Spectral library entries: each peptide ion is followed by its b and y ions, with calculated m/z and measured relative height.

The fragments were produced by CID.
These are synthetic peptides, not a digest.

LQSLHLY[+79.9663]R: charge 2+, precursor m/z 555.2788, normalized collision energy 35
• peak 868.408 I=100 [y6]
• peak 668.292 I=76 [y4]
• peak 434.707 I=57 [y6²⁺]
• peak 531.233 I=41 [y3]
• peak 781.376 I=25 [y5]
• peak 242.150 I=24 [b2]
• peak 418.149 I=18 [y2]
• peak 334.649 I=17 [y4²⁺]
• peak 329.182 I=14 [b3]
• peak 579.325 I=13 [b5]
• peak 692.409 I=9 [b6]
• peak 498.737 I=5 [y7²⁺]
• peak 935.439 I=5 [b7]
• peak 442.266 I=4 [b4]
• peak 391.191 I=3 [y5²⁺]
• peak 175.119 I=2 [y1]

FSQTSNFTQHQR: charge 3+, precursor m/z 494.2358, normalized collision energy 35
• peak 667.316 I=100 [y11²⁺]
• peak 623.800 I=98 [y10²⁺]
• peak 559.771 I=73 [y9²⁺]
• peak 509.247 I=38 [y8²⁺]
• peak 235.108 I=22 [b2]
• peak 465.731 I=8 [y7²⁺]
• peak 464.214 I=7 [b4]
• peak 440.236 I=6 [y3]
• peak 335.175 I=5 [y5²⁺]
• peak 408.709 I=5 [y6²⁺]
• peak 551.246 I=5 [b5]
• peak 568.295 I=4 [y4]
• peak 669.343 I=4 [y5]
• peak 303.178 I=3 [y2]
• peak 363.166 I=3 [b3]
• peak 589.765 I=2 [b10²⁺]
• peak 175.119 I=1 [y1]
• peak 665.289 I=1 [b6]
• peak 816.411 I=1 [y6]

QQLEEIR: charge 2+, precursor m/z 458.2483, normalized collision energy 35
• peak 417.246 I=100 [y3]
• peak 546.288 I=82 [y4]
• peak 288.203 I=76 [y2]
• peak 659.372 I=60 [y5]
• peak 175.119 I=31 [y1]
• peak 330.190 I=16 [y5²⁺]
• peak 628.294 I=12 [b5]
• peak 257.124 I=7 [b2]
• peak 370.208 I=2 [b3]

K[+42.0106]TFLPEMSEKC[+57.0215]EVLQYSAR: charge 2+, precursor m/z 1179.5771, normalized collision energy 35
• peak 1826.841 I=100 [y15]
• peak 913.924 I=46 [y15²⁺]
• peak 1125.536 I=35 [y9]
• peak 1044.000 I=33 [y17²⁺]
• peak 1469.705 I=30 [y12]
• peak 1253.631 I=29 [y10]
• peak 970.466 I=26 [y16²⁺]
• peak 419.229 I=21 [b3]
• peak 737.394 I=21 [y6]
• peak 1600.746 I=17 [y13]
• peak 1382.673 I=14 [y11]
• peak 624.310 I=13 [y5]
• peak 836.462 I=13 [y7]
• peak 965.505 I=12 [y8]
• peak 496.251 I=11 [y4]
• peak 1094.524 I=10 [y18²⁺]
• peak 1621.760 I=9 [b13]
• peak 800.877 I=7 [y13²⁺]
• peak 1729.788 I=7 [y14]
• peak 532.313 I=6 [b4]
• peak 1105.523 I=6 [b9]
• peak 1734.844 I=6 [b14]
• peak 889.449 I=5 [b7]
• peak 1522.692 I=5 [b12]
• peak 1862.903 I=5 [b15]
• peak 758.408 I=4 [b6]
• peak 1233.618 I=4 [b10]
• peak 1939.925 I=4 [y16]
• peak 931.955 I=2 [b15²⁺]
• peak 1393.649 I=2 [b11]
• peak 627.319 I=1 [y10²⁺]
• peak 735.356 I=1 [y12²⁺]
• peak 865.398 I=1 [y14²⁺]
• peak 976.481 I=1 [b8]
• peak 1092.521 I=1 [b18²⁺]

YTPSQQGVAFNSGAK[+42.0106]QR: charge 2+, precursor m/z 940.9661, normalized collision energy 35
• peak 808.911 I=100 [y15²⁺]
• peak 1020.522 I=22 [y9]
• peak 1176.612 I=12 [y11]
• peak 949.485 I=11 [y8]
• peak 802.417 I=9 [y7]
• peak 932.447 I=9 [b9]
• peak 688.374 I=6 [y6]
• peak 1304.671 I=6 [y12]
• peak 861.410 I=5 [b8]
• peak 473.283 I=3 [y3]
• peak 601.342 I=3 [y5]
• peak 1079.516 I=3 [b10]
• peak 1119.591 I=3 [y10]
• peak 859.434 I=2 [y16²⁺]
• peak 1193.559 I=2 [b11]
• peak 705.320 I=1 [b6]
• peak 716.868 I=1 [y13²⁺]
• peak 1408.649 I=1 [b14]
• peak 1578.755 I=1 [b15]
• peak 1706.813 I=1 [b16]

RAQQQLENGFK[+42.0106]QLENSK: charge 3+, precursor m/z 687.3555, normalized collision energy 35
• peak 856.939 I=100 [b14²⁺]
• peak 671.847 I=87 [b11²⁺]
• peak 792.418 I=76 [b13²⁺]
• peak 888.479 I=67 [y7]
• peak 718.373 I=60 [y6]
• peak 477.230 I=51 [y4]
• peak 735.876 I=49 [b12²⁺]
• peak 913.961 I=48 [b15²⁺]
• peak 957.477 I=38 [b16²⁺]
• peak 590.314 I=36 [y5]
• peak 348.188 I=35 [y3]
• peak 586.794 I=34 [b10²⁺]
• peak 854.448 I=30 [b7]
• peak 603.809 I=24 [y10²⁺]
• peak 725.405 I=22 [b6]
• peak 518.277 I=19 [y8²⁺]
• peak 546.788 I=17 [y9²⁺]
• peak 612.321 I=17 [b5]
• peak 1206.611 I=15 [y10]
• peak 444.743 I=14 [y7²⁺]
• peak 668.331 I=14 [y11²⁺]
• peak 427.728 I=13 [b7²⁺]
• peak 513.260 I=13 [b9²⁺]
• peak 234.145 I=12 [y2]
• peak 968.491 I=12 [b8]
• peak 484.749 I=11 [b8²⁺]
• peak 363.206 I=10 [b6²⁺]
• peak 1092.568 I=10 [y9]
• peak 484.263 I=9 [b4]
• peak 852.931 I=8 [y14²⁺]
• peak 1035.547 I=8 [y8]
• peak 1172.581 I=8 [b10]
• peak 1025.512 I=7 [b9]
• peak 306.664 I=6 [b5²⁺]
• peak 356.204 I=6 [b3]
• peak 359.690 I=5 [y6²⁺]
• peak 916.961 I=5 [y15²⁺]
• peak 1342.686 I=5 [b11]
• peak 724.873 I=4 [y12²⁺]
• peak 242.635 I=3 [b4²⁺]
• peak 1335.654 I=3 [y11]
• peak 228.146 I=2 [b2]
• peak 788.902 I=2 [y13²⁺]

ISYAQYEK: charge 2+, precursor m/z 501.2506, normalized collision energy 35
• peak 801.378 I=100 [y6]
• peak 888.410 I=33 [y7]
• peak 201.123 I=25 [b2]
• peak 638.314 I=25 [y5]
• peak 401.193 I=16 [y6²⁺]
• peak 567.277 I=10 [y4]
• peak 439.219 I=8 [y3]
• peak 435.224 I=4 [b4]
• peak 855.388 I=4 [b7]
• peak 364.187 I=2 [b3]
• peak 563.282 I=2 [b5]
• peak 276.155 I=1 [y2]
• peak 444.709 I=1 [y7²⁺]

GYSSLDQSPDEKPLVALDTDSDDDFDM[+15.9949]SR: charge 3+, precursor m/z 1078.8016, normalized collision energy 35
• peak 1179.480 I=100 [b11]
• peak 1199.024 I=86 [y21²⁺]
• peak 1242.540 I=86 [y22²⁺]
• peak 1434.496 I=86 [y12]
• peak 1319.469 I=79 [y11]
• peak 1364.082 I=79 [y24²⁺]
• peak 1050.438 I=64 [b10]
• peak 1066.505 I=64 [b20²⁺]
• peak 901.336 I=57 [y7]
• peak 1218.422 I=57 [y10]
• peak 964.415 I=50 [y17²⁺]
• peak 1016.363 I=50 [y8]
• peak 1103.395 I=50 [y9]
• peak 1356.096 I=43 [b25²⁺]
• peak 1618.617 I=43 [y14]
• peak 838.358 I=36 [b8]
• peak 844.412 I=36 [b16²⁺]
• peak 958.468 I=36 [b18²⁺]
• peak 1307.575 I=36 [b12]
• peak 1547.580 I=36 [y13]
• peak 1616.780 I=36 [b15]
• peak 671.282 I=29 [y5]
• peak 751.326 I=29 [b7]
• peak 786.309 I=29 [y6]
• peak 808.894 I=29 [b15²⁺]
• peak 1028.462 I=29 [y18²⁺]
• peak 1282.562 I=29 [b24²⁺]
• peak 524.213 I=21 [y4]
• peak 609.714 I=21 [y10²⁺]
• peak 654.291 I=21 [b12²⁺]
• peak 809.812 I=21 [y14²⁺]
• peak 1167.535 I=21 [b22²⁺]
• peak 1225.048 I=21 [b23²⁺]
• peak 1404.628 I=21 [b13]
• peak 1413.609 I=21 [b26²⁺]
• peak 1517.712 I=21 [b14]
• peak 409.186 I=14 [y3]
• peak 552.201 I=14 [y9²⁺]
• peak 623.267 I=14 [b6]
• peak 774.294 I=14 [y13²⁺]
• peak 859.346 I=14 [y15²⁺]
• peak 915.889 I=14 [y16²⁺]
• peak 935.411 I=14 [b9]
• peak 1008.992 I=14 [b19²⁺]
• peak 1092.984 I=14 [y19²⁺]
• peak 1110.021 I=14 [b21²⁺]
• peak 1150.497 I=14 [y20²⁺]
• peak 1306.569 I=14 [y23²⁺]
• peak 1420.624 I=14 [y25²⁺]
• peak 1530.643 I=14 [b28²⁺]
• peak 1687.817 I=14 [b16]
• peak 717.752 I=7 [y12²⁺]
• peak 1464.140 I=7 [y26²⁺]
• peak 1717.686 I=7 [y15]

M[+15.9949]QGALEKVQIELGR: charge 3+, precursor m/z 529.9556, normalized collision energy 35
• peak 656.883 I=100 [y12²⁺]
• peak 587.351 I=24 [y5]
• peak 592.854 I=23 [y10²⁺]
• peak 474.267 I=17 [y4]
• peak 628.372 I=17 [y11²⁺]
• peak 536.311 I=16 [y9²⁺]
• peak 276.101 I=15 [b2]
• peak 715.410 I=14 [y6]
• peak 471.790 I=13 [y8²⁺]
• peak 345.224 I=9 [y3]
• peak 720.912 I=9 [y13²⁺]
• peak 404.160 I=7 [b4]
• peak 501.258 I=7 [b9²⁺]
• peak 814.478 I=7 [y7]
• peak 333.123 I=6 [b3]
• peak 407.743 I=5 [y7²⁺]
• peak 437.229 I=5 [b8²⁺]
• peak 646.286 I=5 [b6]
• peak 232.140 I=4 [y2]
• peak 517.244 I=4 [b5]
• peak 774.381 I=4 [b7]
• peak 557.800 I=3 [b10²⁺]
• peak 873.450 I=3 [b8]
• peak 358.208 I=2 [y6²⁺]
• peak 622.321 I=2 [b11²⁺]
• peak 294.179 I=1 [y5²⁺]

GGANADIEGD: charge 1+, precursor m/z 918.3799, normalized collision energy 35
• peak 728.321 I=100 [b8]
• peak 599.278 I=82 [b7]
• peak 785.342 I=45 [b9]
• peak 486.194 I=15 [b6]
• peak 733.300 I=12 [y7]
• peak 619.257 I=9 [y6]
• peak 804.337 I=7 [y8]
• peak 371.167 I=6 [b5]
• peak 548.220 I=6 [y5]
• peak 433.193 I=2 [y4]
• peak 320.109 I=1 [y3]

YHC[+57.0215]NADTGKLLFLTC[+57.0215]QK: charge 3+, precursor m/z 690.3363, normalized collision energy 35
• peak 884.940 I=100 [y15²⁺]
• peak 654.871 I=50 [y11²⁺]
• peak 796.402 I=40 [y6]
• peak 637.303 I=32 [b11²⁺]
• peak 301.130 I=31 [b2]
• peak 909.486 I=27 [y7]
• peak 761.267 I=26 [b6]
• peak 580.761 I=23 [b10²⁺]
• peak 536.250 I=17 [y4]
• peak 649.334 I=16 [y5]
• peak 804.924 I=14 [y14²⁺]
• peak 1022.570 I=14 [y8]
• peak 767.380 I=13 [b13²⁺]
• peak 710.838 I=9 [b12²⁺]
• peak 461.160 I=8 [b3]
• peak 646.240 I=8 [b5]
• peak 435.202 I=7 [y3]
• peak 817.903 I=7 [b14²⁺]
• peak 919.336 I=7 [b8]
• peak 862.315 I=6 [b7]
• peak 961.948 I=6 [b16²⁺]
• peak 1047.431 I=6 [b9]
• peak 524.219 I=4 [b9²⁺]
• peak 747.903 I=4 [y13²⁺]
• peak 575.836 I=3 [y9²⁺]
• peak 712.384 I=3 [y12²⁺]
• peak 897.919 I=3 [b15²⁺]
• peak 953.469 I=3 [y16²⁺]
• peak 511.789 I=2 [y8²⁺]
• peak 575.203 I=2 [b4]
• peak 604.347 I=2 [y10²⁺]
• peak 275.171 I=1 [y2]